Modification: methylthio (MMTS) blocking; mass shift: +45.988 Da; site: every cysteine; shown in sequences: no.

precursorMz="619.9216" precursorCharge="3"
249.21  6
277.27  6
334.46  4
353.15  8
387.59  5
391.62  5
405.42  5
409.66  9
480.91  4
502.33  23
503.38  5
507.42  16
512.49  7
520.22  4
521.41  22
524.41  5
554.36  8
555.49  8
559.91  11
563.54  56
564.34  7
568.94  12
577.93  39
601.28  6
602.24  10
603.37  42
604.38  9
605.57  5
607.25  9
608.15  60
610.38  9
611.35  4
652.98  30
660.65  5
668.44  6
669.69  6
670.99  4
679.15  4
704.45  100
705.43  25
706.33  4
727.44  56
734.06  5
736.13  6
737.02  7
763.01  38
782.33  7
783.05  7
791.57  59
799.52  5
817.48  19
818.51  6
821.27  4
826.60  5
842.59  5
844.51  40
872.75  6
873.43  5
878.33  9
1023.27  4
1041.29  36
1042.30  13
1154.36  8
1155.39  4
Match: GLYACGEASCASVHGANR
Reliability: 0.99
Calculated monoisotopic mass: 1856.7426 Da
Precursor mass error: +0.2 ppm
Matched intensity: 30%
Bonds covered: 6 of 17
Observed mass: 1856.743 Da
Stretches of unproven order: G1-L2, C5-S9, C10-S12, V13-N17
Interpreted peaks:
m/z 480.91: y9++
m/z 554.36: y5 or b5
m/z 559.91: y11++ or b11++
m/z 563.54: y16+++
m/z 603.37: b12++
m/z 652.98: y13++ or b13++
m/z 727.44: y14++
m/z 763.01: y15++
m/z 842.59: b17++
m/z 844.51: y16++

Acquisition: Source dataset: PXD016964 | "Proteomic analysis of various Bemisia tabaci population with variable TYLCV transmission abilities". Source organism: Bemisia tabaci. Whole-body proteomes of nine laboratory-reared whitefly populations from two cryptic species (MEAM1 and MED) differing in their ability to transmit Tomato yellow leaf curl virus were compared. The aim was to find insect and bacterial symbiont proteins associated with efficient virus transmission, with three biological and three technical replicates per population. Recorded for this sample: material: whole adult insects; medium: cotton seedlings. Cleavage enzyme: trypsin. Data acquired on LTQ Orbitrap Velos. Fragments were measured at unit resolution, so match them within 0.5 m/z.